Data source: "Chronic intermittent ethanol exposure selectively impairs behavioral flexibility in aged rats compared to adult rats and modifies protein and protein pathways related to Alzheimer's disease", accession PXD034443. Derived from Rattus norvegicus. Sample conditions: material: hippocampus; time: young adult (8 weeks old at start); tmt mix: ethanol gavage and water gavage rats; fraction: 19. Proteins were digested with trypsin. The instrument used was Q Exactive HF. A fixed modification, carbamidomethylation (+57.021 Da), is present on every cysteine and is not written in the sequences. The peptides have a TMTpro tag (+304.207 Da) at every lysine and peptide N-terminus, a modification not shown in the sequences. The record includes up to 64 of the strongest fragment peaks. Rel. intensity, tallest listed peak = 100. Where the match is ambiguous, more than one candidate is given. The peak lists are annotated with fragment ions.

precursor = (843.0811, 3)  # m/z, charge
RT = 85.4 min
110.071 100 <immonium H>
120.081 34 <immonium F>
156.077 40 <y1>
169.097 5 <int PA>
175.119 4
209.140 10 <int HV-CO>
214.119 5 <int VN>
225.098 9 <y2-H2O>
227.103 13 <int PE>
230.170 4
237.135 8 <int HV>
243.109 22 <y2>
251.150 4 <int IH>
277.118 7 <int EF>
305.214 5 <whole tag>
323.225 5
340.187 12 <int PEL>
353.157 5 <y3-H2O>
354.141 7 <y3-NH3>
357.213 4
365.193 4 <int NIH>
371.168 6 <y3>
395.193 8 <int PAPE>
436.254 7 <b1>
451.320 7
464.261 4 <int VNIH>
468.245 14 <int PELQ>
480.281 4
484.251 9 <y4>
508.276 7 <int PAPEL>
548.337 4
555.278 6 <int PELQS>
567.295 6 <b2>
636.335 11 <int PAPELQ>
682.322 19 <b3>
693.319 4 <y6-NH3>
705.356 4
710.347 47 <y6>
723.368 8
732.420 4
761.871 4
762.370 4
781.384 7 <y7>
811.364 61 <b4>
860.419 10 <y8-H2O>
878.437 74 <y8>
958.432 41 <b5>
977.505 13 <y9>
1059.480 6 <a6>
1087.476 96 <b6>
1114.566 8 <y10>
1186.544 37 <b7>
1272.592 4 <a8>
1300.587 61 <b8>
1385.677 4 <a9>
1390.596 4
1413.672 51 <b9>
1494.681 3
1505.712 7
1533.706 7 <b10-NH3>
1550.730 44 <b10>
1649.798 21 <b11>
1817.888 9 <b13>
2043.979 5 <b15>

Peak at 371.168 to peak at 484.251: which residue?
That is a gap of 113.083, so it matches leucine or isoleucine (L/I) (residue mass 113.084).

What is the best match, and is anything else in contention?
MMDEFEVNIHVPAPELQSH (0.99)

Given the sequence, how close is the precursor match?
The computed m/z is 843.0809; the error is therefore +0.3 ppm.

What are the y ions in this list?
y1, y2, y3, y4, y6, y7, y8, y9 and y10.

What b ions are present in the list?
b1, b2, b3, b4, b5, b6, b7, b8, b9, b10, b11, b13 and b15.

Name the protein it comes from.
Vigilin (Hdlbp, Q9Z1A6), residues 998 to 1016.